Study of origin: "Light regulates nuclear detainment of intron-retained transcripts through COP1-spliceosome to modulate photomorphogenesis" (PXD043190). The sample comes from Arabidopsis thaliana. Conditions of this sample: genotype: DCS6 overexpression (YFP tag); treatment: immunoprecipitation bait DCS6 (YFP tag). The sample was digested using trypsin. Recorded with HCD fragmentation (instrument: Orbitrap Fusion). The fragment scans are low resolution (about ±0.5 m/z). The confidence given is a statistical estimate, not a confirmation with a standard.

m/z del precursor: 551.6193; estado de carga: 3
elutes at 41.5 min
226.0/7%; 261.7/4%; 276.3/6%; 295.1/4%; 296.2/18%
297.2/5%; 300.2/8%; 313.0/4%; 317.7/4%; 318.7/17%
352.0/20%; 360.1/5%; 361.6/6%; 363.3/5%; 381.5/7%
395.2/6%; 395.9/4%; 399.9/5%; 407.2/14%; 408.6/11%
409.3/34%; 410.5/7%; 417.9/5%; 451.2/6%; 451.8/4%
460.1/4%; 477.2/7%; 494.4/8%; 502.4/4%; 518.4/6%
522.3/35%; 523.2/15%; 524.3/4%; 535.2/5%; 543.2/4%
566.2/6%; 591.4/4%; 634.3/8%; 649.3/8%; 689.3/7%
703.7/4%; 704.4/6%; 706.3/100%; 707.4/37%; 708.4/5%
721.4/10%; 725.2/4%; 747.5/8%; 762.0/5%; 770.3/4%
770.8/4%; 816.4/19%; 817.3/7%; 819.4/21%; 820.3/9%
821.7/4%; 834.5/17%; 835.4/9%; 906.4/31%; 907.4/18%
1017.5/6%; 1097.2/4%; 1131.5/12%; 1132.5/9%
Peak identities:
- b5(2+), 261.7
- y2, 276.3
- y3, 407.2
- b4, 409.3
- b4 iso1, 410.5
- b8(2+), 417.9
- b5, 522.3
- b5 iso1, 523.2
- y4, 535.2
- y10(2+), 566.2
- a6, 591.4
- y5, 649.3
- y6, 706.3
- y6 iso1, 707.4
- b7, 747.5
- y14(2+), 770.3
- b8-H2O, 816.4
- b8-H2O iso1, 817.3
- y7, 819.4
- y7 iso1, 820.3
- b8, 834.5
- b8 iso1, 835.4
- y8, 906.4
- y8 iso1, 907.4
- y9-NH3, 1017.5
- y10, 1131.5
- y10 iso1, 1132.5
Hits:
* LGTHLPQSLGNQMEK: 99%
Modifications: none
Formula: C70H117N21O23S
Backbone bonds with an ion: 10 of 14
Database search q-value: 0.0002